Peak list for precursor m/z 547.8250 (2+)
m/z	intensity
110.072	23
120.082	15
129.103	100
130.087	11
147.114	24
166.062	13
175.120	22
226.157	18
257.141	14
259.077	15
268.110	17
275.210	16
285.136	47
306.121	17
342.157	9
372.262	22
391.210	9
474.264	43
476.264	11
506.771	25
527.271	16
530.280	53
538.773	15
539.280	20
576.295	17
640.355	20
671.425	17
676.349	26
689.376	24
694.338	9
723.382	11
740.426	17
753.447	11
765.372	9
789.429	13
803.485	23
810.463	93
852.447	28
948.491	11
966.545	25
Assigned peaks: imm(F) at 120.082 | y1-H2O at 129.103 | y1-NH3 at 130.087 | y1 at 147.114 | y2 at 275.210 | y3 at 372.262 | b6 at 723.382 | y7 at 803.485 | y8 at 966.545
Possible sequences:
  KYGFQVPKK - 0.99
Chemical formula: C53H83N13O12; Error: +6.4 ppm; Bonds covered: 5 of 8; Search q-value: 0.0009

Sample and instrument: Sample organism: Acididesulfobacillus acetoxydans. Experimental condition: strain: DSM 29876; material: cells; medium: anoxic basal medium with glycerol and yeast extract; time: mid-exponential phase; treatment: sulfate as electron acceptor (20 mM sulfate). The digest was prepared with trypsin. For these measurements the instrument was Orbitrap Exploris 480 and fragmentation was done by HCD.